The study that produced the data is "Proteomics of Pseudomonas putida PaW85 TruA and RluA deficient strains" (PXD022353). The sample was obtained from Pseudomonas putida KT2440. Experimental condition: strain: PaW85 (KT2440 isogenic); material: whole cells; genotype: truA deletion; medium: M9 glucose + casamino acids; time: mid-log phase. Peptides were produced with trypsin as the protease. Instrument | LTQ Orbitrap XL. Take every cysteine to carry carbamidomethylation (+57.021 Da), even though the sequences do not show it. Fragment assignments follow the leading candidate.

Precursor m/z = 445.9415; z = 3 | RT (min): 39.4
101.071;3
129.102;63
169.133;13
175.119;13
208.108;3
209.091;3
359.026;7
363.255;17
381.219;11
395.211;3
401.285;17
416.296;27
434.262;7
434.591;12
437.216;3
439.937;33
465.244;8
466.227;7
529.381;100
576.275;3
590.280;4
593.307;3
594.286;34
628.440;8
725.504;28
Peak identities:
- 416.296: y(3)
- 529.381: y(4)
- 628.440: y(5)
- 725.504: y(6)
- 363.255: y(6)(2+)
- 129.102: y(1)-18
- 208.108: b(2)-18
- 209.091: b(2)-17
- 465.244: b(4)-18
- 466.227: b(4)-17
- 593.307: b(5)-18
- 594.286: b(5)-17
- 395.211: b(7)-18(2+)
- 101.071: a(1)
- 439.937: parent-18(3+)
Leading candidate: QPEKQPVIIRK
ID confidence: fairly high
Elemental formula: C60H106N18O16; Intensity explained: 79%; Bonds covered: 4 of 10; Protein: ATP-dependent RNA helicase RhlE (rhlE, Q88D48); Residues: 584-594; Species: Pseudomonas putida; Precursor neutral mass: 1334.803 Da; Residues whose order the peaks leave open: Q1-Q5, I9-K11